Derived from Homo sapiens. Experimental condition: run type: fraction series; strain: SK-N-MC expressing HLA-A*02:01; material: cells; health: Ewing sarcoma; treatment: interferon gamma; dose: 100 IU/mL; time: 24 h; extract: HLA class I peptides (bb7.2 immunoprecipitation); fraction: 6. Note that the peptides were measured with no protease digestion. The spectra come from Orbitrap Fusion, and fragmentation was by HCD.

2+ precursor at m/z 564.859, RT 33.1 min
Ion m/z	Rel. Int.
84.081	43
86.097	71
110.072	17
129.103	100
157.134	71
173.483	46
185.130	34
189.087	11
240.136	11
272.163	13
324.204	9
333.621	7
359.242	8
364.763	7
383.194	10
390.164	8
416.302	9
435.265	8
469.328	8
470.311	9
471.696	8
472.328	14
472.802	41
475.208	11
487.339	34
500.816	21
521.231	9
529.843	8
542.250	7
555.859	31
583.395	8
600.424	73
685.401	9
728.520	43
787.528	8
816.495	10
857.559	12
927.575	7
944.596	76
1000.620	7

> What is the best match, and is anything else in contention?
ALSEKLARLK, probability 99%

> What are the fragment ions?
84.08 is K-NH3 immonium, 86.10 is L/I immonium, 129.10 is y1-H2O, 157.13 is a2, 185.13 is b2, 272.16 is b3, 364.76 is y6++, 383.19 is b4-H2O, 416.30 is y3, 435.27 is b8++, 469.33 is y4-H2O, 470.31 is y4-NH3, 472.80 is y8++, 487.34 is y4, 555.86 is prec-H2O++, 583.40 is y5-NH3, 600.42 is y5, 728.52 is y6, 857.56 is y7, 927.58 is y8-NH3, 944.60 is y8

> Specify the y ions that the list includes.
y3, y4, y5, y6, y7 and y8.

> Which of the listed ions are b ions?
b2, b3 and b8.

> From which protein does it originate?
HAUS augmin-like complex subunit 1 (HAUS1, Q96CS2), residues 219 to 228.

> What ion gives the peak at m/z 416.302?
m/z 416.302 is labelled y3, which refers to the last 3 residues (RLK), charge 1+.